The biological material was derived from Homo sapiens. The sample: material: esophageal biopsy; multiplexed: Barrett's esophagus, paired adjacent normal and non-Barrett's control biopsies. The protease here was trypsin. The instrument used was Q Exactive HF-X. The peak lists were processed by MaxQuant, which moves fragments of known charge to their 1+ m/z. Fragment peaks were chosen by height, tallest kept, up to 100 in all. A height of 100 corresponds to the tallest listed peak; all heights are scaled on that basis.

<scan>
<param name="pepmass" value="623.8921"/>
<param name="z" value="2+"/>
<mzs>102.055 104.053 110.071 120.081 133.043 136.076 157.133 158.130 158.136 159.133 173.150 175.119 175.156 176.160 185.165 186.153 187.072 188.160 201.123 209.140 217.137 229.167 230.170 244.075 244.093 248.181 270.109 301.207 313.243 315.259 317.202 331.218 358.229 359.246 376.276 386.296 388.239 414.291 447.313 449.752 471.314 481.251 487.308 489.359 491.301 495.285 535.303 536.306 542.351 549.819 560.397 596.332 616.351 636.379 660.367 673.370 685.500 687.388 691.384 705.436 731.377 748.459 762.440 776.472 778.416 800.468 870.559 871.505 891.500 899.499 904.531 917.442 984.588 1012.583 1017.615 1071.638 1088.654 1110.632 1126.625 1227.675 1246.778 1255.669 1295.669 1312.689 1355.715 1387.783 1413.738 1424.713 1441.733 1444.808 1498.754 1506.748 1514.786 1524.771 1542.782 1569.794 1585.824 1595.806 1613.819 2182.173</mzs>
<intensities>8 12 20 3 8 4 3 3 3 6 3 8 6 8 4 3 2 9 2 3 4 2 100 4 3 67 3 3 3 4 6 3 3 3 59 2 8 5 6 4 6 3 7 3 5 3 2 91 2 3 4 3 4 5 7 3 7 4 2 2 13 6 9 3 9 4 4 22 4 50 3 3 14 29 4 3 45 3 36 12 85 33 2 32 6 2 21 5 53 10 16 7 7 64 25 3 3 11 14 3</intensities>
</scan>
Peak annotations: a1 at 102.055, tag ion at 230.170, y1-NH3 at 359.246, y1 at 376.276, y2 at 447.313, b2 at 487.308, y3 at 560.397, b3 at 616.351, b4 at 687.388, b5 at 800.468, b6 at 871.505, prec at 1246.778
Peptide call: EK(tmt)EALAK(tmt) (outside chance) / (tmt)-SLQELAK(tmt) (outside chance)